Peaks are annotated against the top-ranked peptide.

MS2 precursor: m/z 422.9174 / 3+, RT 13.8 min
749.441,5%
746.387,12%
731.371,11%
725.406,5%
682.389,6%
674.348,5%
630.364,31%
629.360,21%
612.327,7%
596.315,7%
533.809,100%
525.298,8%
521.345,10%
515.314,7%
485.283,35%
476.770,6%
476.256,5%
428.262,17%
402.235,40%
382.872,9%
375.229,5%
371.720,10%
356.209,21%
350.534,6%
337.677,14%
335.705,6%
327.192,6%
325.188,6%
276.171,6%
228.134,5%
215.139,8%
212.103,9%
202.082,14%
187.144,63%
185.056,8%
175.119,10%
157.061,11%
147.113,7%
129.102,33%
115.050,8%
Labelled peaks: {"y1": 147.11, "y4": 521.35, "y6": 749.44, "y6++": 375.23, "b2": 276.17, "y1-H2O": 129.10}
Rank 1: KFKNPMFKVK
Confidence in the match: 90%
Modified residues: none; Molecular formula: C61H99N15O12S; Calculated mass: 1265.7318 Da; Cleavages seen: 4 of 9; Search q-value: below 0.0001; Species: Akkermansia muciniphila

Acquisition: The sample was prepared from Akkermansia muciniphila ATCC BAA-835. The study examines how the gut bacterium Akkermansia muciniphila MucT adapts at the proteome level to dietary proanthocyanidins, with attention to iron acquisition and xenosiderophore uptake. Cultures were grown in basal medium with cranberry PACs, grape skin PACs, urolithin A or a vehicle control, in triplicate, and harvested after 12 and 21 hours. Conditions of this sample: strain: MucT (ATCC BAA-835); material: cells; medium: basal medium; treatment: vehicle control; time: 21 h. Protein cleavage by trypsin. Instrument: Orbitrap Exploris 480; fragmentation: HCD.